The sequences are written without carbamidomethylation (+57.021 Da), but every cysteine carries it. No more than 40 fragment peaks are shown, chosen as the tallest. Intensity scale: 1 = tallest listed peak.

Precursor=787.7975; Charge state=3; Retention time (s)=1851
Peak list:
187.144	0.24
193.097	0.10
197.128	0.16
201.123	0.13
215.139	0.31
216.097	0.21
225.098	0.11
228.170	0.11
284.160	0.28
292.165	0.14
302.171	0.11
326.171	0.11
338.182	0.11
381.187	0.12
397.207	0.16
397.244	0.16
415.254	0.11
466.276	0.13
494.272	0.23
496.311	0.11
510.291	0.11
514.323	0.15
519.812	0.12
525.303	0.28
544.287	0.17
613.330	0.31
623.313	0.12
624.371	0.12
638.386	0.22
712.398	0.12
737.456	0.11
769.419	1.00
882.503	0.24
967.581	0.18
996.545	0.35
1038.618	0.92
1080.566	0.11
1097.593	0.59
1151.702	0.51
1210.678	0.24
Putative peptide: LTSIVKPDIAIITNIGVSHIEK
Match confidence: firm
PTMs: none
Calculated mass: 2360.3679 Da
Precursor error: +1.2 ppm
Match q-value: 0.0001
Source protein: UDP-N-acetylmuramoyl-tripeptide--D-alanyl-D-alanine ligase (murF, A3DE30)
Protein's organism: Acetivibrio thermocellus
Residues the ladder does not order: L1-T2, K6-I9, S18-K22
Matched peaks: 187.144 -> a2; 197.128 -> b2-H2O; 201.123 -> internal SI; 215.139 -> b2; 216.097 -> internal TN; 225.098 -> internal SH; 228.170 -> internal VK; 284.160 -> b3-H2O; 302.171 -> b3; 326.171 -> internal PDI; 338.182 -> internal SHI; 381.187 -> internal GVSH; 397.207 -> internal PDIA; 397.244 -> b4-H2O; 415.254 -> b4; 496.311 -> b5-H2O; 510.291 -> internal PDIAI; 514.323 -> b5; 519.812 -> b10^2; 613.330 -> y5; 712.398 -> y6; 769.419 -> y7; 882.503 -> y8; 967.581 -> b9; 996.545 -> y9; 1038.618 -> b10; 1080.566 -> y10-NH3; 1097.593 -> y10; 1151.702 -> b11; 1210.678 -> y11

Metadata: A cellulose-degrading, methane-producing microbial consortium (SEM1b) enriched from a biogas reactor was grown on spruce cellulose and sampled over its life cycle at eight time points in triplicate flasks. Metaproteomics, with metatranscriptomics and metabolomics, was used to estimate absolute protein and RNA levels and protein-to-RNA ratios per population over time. The peptides come from proteins digested with trypsin. The fragmentation method was HCD, and the measurements were made on Q Exactive.